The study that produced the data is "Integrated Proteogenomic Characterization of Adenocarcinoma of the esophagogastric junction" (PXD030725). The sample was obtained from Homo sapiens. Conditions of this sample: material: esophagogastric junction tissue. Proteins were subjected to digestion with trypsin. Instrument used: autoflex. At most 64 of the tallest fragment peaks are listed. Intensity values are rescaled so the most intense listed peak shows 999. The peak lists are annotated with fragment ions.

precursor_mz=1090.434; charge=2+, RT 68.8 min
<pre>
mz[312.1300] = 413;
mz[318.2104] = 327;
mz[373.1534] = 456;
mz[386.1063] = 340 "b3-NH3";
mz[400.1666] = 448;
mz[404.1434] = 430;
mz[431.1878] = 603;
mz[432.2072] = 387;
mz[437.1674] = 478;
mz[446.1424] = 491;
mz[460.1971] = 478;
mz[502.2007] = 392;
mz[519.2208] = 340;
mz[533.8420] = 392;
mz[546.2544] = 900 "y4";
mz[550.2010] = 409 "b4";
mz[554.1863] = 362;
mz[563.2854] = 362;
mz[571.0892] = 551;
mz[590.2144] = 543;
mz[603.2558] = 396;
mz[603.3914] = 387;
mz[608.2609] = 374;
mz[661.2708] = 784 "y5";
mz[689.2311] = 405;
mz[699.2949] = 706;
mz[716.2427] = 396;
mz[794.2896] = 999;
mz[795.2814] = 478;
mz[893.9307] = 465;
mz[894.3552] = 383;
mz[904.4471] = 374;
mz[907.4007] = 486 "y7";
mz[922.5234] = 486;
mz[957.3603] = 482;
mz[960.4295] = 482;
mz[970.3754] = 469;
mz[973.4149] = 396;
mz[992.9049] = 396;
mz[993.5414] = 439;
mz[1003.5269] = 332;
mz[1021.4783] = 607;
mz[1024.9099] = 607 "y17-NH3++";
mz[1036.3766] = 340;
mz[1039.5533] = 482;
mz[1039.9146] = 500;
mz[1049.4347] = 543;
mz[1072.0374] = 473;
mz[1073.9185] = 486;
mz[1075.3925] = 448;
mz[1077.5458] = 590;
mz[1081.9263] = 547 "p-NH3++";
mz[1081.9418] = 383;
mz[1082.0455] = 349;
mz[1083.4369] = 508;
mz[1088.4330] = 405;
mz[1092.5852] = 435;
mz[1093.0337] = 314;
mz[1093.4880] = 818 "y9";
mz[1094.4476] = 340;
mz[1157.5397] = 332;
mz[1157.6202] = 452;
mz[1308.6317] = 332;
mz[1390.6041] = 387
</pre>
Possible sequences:
* NQC[Carbamidomethyl]FGGEYMGEVFDHMMK, 90%
Calculated mass: 2178.8631 Da | Intensity explained: 16% | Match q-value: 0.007 | Precursor neutral mass: 2178.853 Da